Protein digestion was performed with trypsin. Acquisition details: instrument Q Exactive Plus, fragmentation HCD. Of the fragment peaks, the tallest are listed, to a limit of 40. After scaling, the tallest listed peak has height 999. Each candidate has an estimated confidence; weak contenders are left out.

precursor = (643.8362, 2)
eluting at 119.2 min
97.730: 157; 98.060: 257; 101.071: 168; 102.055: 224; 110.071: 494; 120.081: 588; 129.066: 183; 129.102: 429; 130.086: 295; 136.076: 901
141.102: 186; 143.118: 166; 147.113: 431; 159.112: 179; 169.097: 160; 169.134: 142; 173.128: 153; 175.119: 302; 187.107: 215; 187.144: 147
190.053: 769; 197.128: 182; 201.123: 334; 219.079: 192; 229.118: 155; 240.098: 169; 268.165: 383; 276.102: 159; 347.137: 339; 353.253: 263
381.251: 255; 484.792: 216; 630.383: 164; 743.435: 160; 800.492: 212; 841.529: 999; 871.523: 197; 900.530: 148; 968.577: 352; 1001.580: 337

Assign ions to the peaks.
[(101.071, "immonium Q"), (102.055, "immonium E"), (129.102, "y1-H2O"), (130.086, "y1-NH3"), (147.113, "y1"), (190.053, "b1"), (484.792, "y9++"), (630.383, "y5"), (800.492, "y7"), (871.523, "y8"), (968.577, "y9")]

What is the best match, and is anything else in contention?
{"(ac)-M(ox)EPAGLEQILK": "confident"}

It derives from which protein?
Importin-4 (Ipo4, Q8VI75), residues 1 to 11.

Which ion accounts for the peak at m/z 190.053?
The signal at m/z 190.053 corresponds to b1, namely the first residue (M), charge 1+.

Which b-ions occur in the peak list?
b1.

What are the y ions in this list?
y1, y5, y7, y8 and y9.